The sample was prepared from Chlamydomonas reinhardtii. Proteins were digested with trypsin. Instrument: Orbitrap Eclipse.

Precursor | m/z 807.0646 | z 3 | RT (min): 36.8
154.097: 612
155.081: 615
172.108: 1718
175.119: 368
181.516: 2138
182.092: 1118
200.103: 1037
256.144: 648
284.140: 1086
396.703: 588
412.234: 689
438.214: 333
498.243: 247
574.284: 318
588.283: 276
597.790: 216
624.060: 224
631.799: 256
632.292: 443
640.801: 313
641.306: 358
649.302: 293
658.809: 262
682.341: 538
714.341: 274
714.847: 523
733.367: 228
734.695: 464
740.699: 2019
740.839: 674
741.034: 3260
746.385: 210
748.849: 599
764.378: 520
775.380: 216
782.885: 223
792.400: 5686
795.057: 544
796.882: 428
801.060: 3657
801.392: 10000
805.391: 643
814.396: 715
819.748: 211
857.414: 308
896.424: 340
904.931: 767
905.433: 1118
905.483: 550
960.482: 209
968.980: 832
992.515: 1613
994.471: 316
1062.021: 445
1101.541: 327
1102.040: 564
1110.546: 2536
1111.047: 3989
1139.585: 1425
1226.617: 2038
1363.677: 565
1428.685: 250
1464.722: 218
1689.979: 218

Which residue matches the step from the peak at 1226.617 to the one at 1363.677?
The difference is 137.060, which corresponds to histidine (H), residue mass 137.059.

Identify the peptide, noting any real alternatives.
{"QAPWKSEQTHSFSLPNAYTAR": "99%"}

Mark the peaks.
172.108 -> a2 | 175.119 -> y1 | 182.092 -> b2-H2O | 200.103 -> b2 | 256.144 -> internal-PW-CO | 284.140 -> internal-PW | 396.703 -> y7²⁺ | 412.234 -> internal-PWK | 588.283 -> b10-H2O²⁺ | 631.799 -> b11-H2O²⁺ | 632.292 -> b11-NH3²⁺ | 640.801 -> b11²⁺ | 641.306 -> b11²⁺ isotope | 682.341 -> y12²⁺ | 714.341 -> b12²⁺ | 740.699 -> y19³⁺ | 741.034 -> y19³⁺ isotope | 748.849 -> b13-H2O²⁺ | 764.378 -> y20³⁺ | 775.380 -> y7-NH3 | 792.400 -> y7 | 801.060 -> p-H2O³⁺ | 801.392 -> p-NH3³⁺ | 805.391 -> b14-H2O²⁺ | 814.396 -> b14²⁺ | 896.424 -> y16-NH3²⁺ | 904.931 -> y16²⁺ | 905.433 -> y16²⁺ isotope | 905.483 -> y8 | 968.980 -> y17²⁺ | 992.515 -> y9 | 1062.021 -> y18²⁺ | 1101.541 -> y19-H2O²⁺ | 1102.040 -> y19-NH3²⁺ | 1110.546 -> y19²⁺ | 1111.047 -> y19²⁺ isotope | 1139.585 -> y10 | 1226.617 -> y11 | 1363.677 -> y12 | 1464.722 -> y13